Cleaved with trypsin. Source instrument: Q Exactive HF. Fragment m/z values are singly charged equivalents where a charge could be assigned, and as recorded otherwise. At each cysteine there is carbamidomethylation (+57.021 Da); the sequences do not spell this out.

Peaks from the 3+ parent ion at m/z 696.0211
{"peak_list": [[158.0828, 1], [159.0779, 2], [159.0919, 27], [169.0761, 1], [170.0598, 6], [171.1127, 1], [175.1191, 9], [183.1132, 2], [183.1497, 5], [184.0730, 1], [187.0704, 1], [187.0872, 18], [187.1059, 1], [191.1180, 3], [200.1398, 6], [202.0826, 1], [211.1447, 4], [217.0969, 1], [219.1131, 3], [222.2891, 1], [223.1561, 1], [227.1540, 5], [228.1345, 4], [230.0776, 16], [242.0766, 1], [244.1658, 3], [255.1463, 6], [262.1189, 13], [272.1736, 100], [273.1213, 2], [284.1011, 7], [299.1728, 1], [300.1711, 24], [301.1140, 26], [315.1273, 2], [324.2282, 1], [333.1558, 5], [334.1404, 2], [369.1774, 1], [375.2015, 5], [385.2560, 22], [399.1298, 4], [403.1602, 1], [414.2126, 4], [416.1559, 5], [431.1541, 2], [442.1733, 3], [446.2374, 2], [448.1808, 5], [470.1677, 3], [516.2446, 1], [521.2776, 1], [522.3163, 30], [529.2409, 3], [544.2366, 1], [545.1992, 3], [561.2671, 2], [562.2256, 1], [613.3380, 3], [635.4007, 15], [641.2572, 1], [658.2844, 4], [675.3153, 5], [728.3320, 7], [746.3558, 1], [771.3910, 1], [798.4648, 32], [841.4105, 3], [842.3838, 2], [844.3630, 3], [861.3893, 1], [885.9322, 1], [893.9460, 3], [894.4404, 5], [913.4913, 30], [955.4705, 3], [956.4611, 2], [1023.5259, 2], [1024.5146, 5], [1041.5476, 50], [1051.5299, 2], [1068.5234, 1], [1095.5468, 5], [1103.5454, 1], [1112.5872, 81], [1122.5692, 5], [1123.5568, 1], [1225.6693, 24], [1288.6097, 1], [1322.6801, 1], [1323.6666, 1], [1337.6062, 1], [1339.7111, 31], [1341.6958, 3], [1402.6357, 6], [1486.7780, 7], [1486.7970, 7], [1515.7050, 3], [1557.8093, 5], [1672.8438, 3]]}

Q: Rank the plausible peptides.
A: LWNDAFNLAQDYLHIPR - 99%

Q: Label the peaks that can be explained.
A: y1 +R at 175.1191, y2 +P at 272.1736, y3 +I at 385.2560, y4 +H at 522.3163, y5 +L at 635.4007, y6 +Y at 798.4648, y7 +D at 913.4913, y8 +Q at 1041.5476, y8 2+ at 521.2776, y9 +A at 1112.5872, y10 +L at 1225.6693, y10 2+ at 613.3380, y11 +N at 1339.7111, y12 +F at 1486.7780, y13 +A at 1557.8093, y14 +D at 1672.8438, y15 2+ +N at 893.9460, b2 +LW at 300.1711, b3 +N at 414.2126, b4 +D at 529.2409, b7 +AFN at 861.3893, b11 at 1288.6097, y2-NH3 at 255.1463, y8-H2O at 1023.5259, y8-NH3 at 1024.5146, y9-NH3 at 1095.5468, y11-NH3 at 1322.6801, b7-NH3 at 844.3630, int DA-CO at 159.0779, int IP-CO at 183.1497, int DA at 187.0704, int AF-CO at 191.1180, int NL-CO at 200.1398, int ND-CO at 202.0826, int IP at 211.1447, int AF at 219.1131, int NL at 228.1345, int ND at 230.0776, int FN at 262.1189, int NLA at 299.1728, int NDA at 301.1140, int AQD at 315.1273, int AFN at 333.1558, int DAF at 334.1404, int FNL at 375.2015, int WND at 416.1559, int AFNL at 446.2374, int NDAF at 448.1808, W immonium at 159.0919, y15 2+ isotope at 894.4404

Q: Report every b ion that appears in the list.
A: b2, b3, b4, b7 and b11.

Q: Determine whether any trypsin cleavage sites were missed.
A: The peptide contains none.